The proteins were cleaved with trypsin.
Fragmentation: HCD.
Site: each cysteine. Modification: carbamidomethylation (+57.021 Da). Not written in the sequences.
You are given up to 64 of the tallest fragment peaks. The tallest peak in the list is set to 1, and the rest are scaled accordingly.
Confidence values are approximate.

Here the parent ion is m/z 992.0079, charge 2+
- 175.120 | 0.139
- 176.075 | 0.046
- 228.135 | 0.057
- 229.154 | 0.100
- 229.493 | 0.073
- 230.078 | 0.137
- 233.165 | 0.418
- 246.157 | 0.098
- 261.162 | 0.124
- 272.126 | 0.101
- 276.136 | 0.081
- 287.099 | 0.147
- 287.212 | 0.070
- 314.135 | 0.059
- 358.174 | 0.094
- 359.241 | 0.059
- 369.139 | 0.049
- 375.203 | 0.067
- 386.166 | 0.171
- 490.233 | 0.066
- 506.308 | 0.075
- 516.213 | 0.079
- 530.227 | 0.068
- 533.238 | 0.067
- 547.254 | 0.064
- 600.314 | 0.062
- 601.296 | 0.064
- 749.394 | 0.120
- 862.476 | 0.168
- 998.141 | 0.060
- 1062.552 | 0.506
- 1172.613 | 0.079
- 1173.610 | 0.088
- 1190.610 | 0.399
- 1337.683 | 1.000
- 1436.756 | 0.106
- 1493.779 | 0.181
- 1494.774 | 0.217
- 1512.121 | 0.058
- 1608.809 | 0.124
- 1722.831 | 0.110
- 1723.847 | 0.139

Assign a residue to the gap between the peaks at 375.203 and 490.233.
The gap equals 115.030 and corresponds to aspartate (D), which has a residue mass of 115.027.

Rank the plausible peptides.
FINDGVFQAELNEFLAR - 99%

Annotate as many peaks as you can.
175.120	y1
228.135	int. IN
230.078	int. ND
233.165	a2
246.157	y2
261.162	b2
272.126	int. DGV
276.136	int. FQ
287.099	int. NDG
358.174	b3-NH3
359.241	y3
375.203	b3
386.166	int. NDGV
490.233	b4
506.308	y4
530.227	b5-NH3
547.254	b5
749.394	y6
862.476	y7
1062.552	y9
1172.613	y10-H2O
1173.610	y10-NH3
1190.610	y10
1337.683	y11
1436.756	y12
1493.779	y13
1494.774	y13 13C
1608.809	y14
1722.831	y15
1723.847	y15 13C

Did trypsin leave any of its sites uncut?
There are none.

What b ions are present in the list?
b2, b3, b4 and b5.

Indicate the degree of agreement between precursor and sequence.
The calculated m/z is 992.0022, so the error is +5.8 ppm.